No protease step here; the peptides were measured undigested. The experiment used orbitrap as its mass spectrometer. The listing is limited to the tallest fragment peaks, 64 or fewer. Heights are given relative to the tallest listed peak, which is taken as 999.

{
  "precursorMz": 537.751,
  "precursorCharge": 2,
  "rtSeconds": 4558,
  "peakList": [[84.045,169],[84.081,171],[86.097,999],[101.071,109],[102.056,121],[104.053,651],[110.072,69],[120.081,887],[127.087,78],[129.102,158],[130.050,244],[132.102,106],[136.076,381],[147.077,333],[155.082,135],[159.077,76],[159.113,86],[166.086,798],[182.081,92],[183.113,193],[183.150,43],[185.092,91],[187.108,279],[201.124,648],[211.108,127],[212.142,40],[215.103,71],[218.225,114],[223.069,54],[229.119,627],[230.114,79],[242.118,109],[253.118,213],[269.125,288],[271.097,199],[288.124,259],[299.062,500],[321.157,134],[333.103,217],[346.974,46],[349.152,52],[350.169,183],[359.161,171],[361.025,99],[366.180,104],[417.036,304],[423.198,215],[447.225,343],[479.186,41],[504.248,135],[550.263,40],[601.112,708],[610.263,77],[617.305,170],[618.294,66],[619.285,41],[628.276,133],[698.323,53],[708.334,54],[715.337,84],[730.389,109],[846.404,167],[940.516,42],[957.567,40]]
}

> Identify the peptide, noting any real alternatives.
{"EVMPNGPPSF": 0.99}

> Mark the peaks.
166.086 -> y1 | 253.118 -> y2 | 350.169 -> y3 | 447.225 -> y4 | 504.248 -> y5 | 618.294 -> y6 | 715.337 -> y7 | 229.119 -> b2 | 628.276 -> b6 | 698.323 -> y7-NH3 | 211.108 -> b2-H2O | 610.263 -> b6-H2O | 102.056 -> a1 | 201.124 -> a2 | 269.125 -> internal PNG | 366.180 -> internal PNGP | 550.263 -> internal PNGPPS | 84.045 -> immonium E-H2O | 104.053 -> immonium M | 120.081 -> immonium F

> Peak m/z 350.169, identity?
For m/z 350.169, the assignment is y3: the last 3 residues (PSF), charge 1+.

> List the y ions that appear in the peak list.
y1, y2, y3, y4, y5, y6 and y7.

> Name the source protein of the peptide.
Bromodomain adjacent to zinc finger domain protein 2A (BAZ2A, Q9UIF9), residues 177 to 186.